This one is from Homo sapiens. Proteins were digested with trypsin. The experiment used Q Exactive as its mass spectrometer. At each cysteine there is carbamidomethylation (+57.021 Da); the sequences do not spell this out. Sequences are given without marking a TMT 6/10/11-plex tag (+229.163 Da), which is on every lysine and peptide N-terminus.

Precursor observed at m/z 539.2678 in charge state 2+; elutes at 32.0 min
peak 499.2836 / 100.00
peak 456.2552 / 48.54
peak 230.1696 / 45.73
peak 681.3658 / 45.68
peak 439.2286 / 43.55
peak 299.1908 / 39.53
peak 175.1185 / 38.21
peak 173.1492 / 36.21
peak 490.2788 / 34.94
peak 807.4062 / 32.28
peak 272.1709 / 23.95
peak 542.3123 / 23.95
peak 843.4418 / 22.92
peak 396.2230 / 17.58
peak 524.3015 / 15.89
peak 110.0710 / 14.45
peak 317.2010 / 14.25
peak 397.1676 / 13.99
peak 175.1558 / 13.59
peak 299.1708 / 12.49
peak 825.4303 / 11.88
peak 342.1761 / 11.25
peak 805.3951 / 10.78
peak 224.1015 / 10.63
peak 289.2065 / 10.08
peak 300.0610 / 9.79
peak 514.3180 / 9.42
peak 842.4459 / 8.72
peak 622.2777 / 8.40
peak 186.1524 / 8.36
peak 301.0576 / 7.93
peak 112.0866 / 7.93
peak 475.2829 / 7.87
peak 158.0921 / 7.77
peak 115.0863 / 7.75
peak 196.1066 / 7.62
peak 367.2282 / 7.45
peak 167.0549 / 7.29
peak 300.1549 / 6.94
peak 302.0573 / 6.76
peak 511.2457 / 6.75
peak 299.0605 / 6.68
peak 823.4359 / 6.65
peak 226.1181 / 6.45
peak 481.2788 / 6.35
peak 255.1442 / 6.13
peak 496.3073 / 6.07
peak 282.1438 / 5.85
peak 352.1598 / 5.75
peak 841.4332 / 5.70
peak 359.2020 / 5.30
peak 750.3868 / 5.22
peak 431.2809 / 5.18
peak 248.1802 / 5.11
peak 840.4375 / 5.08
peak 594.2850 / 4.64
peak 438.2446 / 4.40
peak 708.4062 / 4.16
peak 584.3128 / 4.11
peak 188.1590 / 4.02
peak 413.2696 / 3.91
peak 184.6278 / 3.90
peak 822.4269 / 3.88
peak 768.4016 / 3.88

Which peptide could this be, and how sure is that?
S[Phospho]PQPPSR - 98%

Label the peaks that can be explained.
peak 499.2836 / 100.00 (unknown)
peak 456.2552 / 48.54 (y4)
peak 230.1696 / 45.73 (intact tag)
peak 681.3658 / 45.68 (y6)
peak 439.2286 / 43.55 (y4-17)
peak 299.1908 / 39.53 (unknown)
peak 175.1185 / 38.21 (y1)
peak 173.1492 / 36.21 (unknown)
peak 490.2788 / 34.94 (precursor-98(2+))
peak 807.4062 / 32.28 (unknown)
peak 272.1709 / 23.95 (unknown)
peak 542.3123 / 23.95 (unknown)
peak 843.4418 / 22.92 (unknown)
peak 396.2230 / 17.58 (unknown)
peak 524.3015 / 15.89 (b3-98)
peak 110.0710 / 14.45 (unknown)
peak 317.2010 / 14.25 (unknown)
peak 397.1676 / 13.99 (b1)
peak 175.1558 / 13.59 (unknown)
peak 299.1708 / 12.49 (unknown)
peak 825.4303 / 11.88 (unknown)
peak 342.1761 / 11.25 (y3-17)
peak 805.3951 / 10.78 (unknown)
peak 224.1015 / 10.63 (unknown)
peak 289.2065 / 10.08 (unknown)
peak 300.0610 / 9.79 (unknown)
peak 514.3180 / 9.42 (unknown)
peak 842.4459 / 8.72 (unknown)
peak 622.2777 / 8.40 (b3)
peak 186.1524 / 8.36 (unknown)
peak 301.0576 / 7.93 (unknown)
peak 112.0866 / 7.93 (immonium R-17)
peak 475.2829 / 7.87 (unknown)
peak 158.0921 / 7.77 (y1-17)
peak 115.0863 / 7.75 (unknown)
peak 196.1066 / 7.62 (unknown)
peak 367.2282 / 7.45 (unknown)
peak 167.0549 / 7.29 (unknown)
peak 300.1549 / 6.94 (unknown)
peak 302.0573 / 6.76 (unknown)
peak 511.2457 / 6.75 (unknown)
peak 299.0605 / 6.68 (unknown)
peak 823.4359 / 6.65 (unknown)
peak 226.1181 / 6.45 (unknown)
peak 481.2788 / 6.35 (unknown)
peak 255.1442 / 6.13 (unknown)
peak 496.3073 / 6.07 (unknown)
peak 282.1438 / 5.85 (int. PPS)
peak 352.1598 / 5.75 (unknown)
peak 841.4332 / 5.70 (unknown)
peak 359.2020 / 5.30 (y3)
peak 750.3868 / 5.22 (unknown)
peak 431.2809 / 5.18 (unknown)
peak 248.1802 / 5.11 (unknown)
peak 840.4375 / 5.08 (unknown)
peak 594.2850 / 4.64 (a3)
peak 438.2446 / 4.40 (y4-18)
peak 708.4062 / 4.16 (unknown)
peak 584.3128 / 4.11 (y5)
peak 188.1590 / 4.02 (unknown)
peak 413.2696 / 3.91 (unknown)
peak 184.6278 / 3.90 (unknown)
peak 822.4269 / 3.88 (unknown)
peak 768.4016 / 3.88 (unknown)

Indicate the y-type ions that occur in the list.
y1, y3, y4, y5 and y6.

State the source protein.
Zinc finger CCCH domain-containing protein 18 (ZC3H18, Q86VM9), residues 487 to 493.